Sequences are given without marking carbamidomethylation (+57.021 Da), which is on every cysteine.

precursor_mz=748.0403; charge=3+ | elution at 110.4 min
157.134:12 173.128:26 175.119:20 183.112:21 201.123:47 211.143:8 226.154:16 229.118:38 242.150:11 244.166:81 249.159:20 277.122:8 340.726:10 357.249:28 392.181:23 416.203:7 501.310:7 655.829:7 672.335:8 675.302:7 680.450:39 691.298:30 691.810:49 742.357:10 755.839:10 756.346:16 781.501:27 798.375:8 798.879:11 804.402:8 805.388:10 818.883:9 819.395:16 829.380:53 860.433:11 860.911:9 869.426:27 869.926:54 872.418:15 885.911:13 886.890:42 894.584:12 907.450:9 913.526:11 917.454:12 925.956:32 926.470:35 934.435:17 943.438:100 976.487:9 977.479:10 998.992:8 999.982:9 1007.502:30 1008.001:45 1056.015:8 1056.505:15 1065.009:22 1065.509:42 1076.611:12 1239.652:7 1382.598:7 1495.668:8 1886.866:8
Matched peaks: 244.166 is y2, 357.249 is y3, 869.426 is y14 2+, 1007.502 is y16 2+, 1065.009 is y17 2+, 229.118 is b2, 392.181 is b3, 226.154 is y2-H2O, 860.911 is y14-NH3 2+, 917.454 is y15-NH3 2+, 998.992 is y16-NH3 2+, 1056.015 is y17-H2O 2+, 1056.505 is y17-NH3 2+, 201.123 is a2, 742.357 is parent-NH3 3+, 869.926 is y14 2+ isotope, 1008.001 is y16 2+ isotope, 1065.509 is y17 2+ isotope
Matches:
- LDYITYLSIFDQLFDIPK and a calcium ion in place of two protons (+37.947 Da), position not fixed by the fragments (low, 40%)
Precursor neutral mass: 2241.099 Da

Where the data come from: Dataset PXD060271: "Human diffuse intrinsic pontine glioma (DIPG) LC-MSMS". Species: Homo sapiens. The enzyme used for digestion was trypsin. Data were collected with HCD fragmentation on Q Exactive HF.